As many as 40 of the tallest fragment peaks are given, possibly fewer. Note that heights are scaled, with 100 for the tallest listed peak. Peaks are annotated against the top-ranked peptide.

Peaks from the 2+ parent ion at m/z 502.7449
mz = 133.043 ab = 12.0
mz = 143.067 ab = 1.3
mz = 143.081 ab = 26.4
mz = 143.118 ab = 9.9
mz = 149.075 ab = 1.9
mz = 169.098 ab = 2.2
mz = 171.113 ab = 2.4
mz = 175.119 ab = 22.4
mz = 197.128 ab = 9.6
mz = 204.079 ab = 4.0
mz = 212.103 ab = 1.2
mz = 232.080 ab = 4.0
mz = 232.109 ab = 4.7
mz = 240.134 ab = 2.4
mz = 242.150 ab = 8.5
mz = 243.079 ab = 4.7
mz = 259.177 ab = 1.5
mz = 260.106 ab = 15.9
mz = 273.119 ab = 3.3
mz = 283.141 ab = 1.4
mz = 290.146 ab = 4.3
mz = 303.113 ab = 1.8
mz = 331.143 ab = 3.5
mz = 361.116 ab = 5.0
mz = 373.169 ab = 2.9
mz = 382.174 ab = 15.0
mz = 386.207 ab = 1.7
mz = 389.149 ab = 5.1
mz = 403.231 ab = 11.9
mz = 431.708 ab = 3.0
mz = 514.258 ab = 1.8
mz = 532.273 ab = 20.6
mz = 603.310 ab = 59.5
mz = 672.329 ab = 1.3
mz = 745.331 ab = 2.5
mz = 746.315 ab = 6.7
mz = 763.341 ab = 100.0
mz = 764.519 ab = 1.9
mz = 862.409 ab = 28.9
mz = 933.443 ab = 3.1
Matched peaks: C(cam) immonium at 133.043 | b2 at 143.081 | int(AV-28) at 143.118 | int(AV) at 171.113 | y1 at 175.119 | b3 at 242.150 | int(VC(+57.02)) at 260.106 | y2-17 at 273.119 | y2 at 290.146 | int(AVC(+57.02)) at 331.143 | int(C(+57.02)AE) at 361.116 | y6-18^2 at 373.169 | y6^2 at 382.174 | y3-17 at 386.207 | y3 at 403.231 | y7^2 at 431.708 | y4-18 at 514.258 | y4 at 532.273 | y5 at 603.310 | y6-18 at 745.331 | y6-17 at 746.315 | y6 at 763.341 | y7 at 862.409 | y8 at 933.443
Candidate: AAVC(+57.02)AELDR, very strong
Modified residues: carbamidomethylation on C4
Intensity explained: 88%
Bonds covered: 8 of 8
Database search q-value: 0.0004
Species: Escherichia coli
Observed mass: 1003.475 Da
Termini: one end was not made by the enzyme
Order not shown by the fragments: none

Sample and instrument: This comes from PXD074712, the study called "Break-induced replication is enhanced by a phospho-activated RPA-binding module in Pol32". The study's record names Escherichia coli and Saccharomyces cerevisiae. Sample conditions: material: recombinant Trx-Pol32 RBM (aa 248-264) fusion protein expressed in E. coli; treatment: in vitro kinase reaction with TAP-tagged Cka2. For digestion, trypsin was used. The peptide ions were fragmented by HCD; the mass spectrometer was Orbitrap Exploris 480.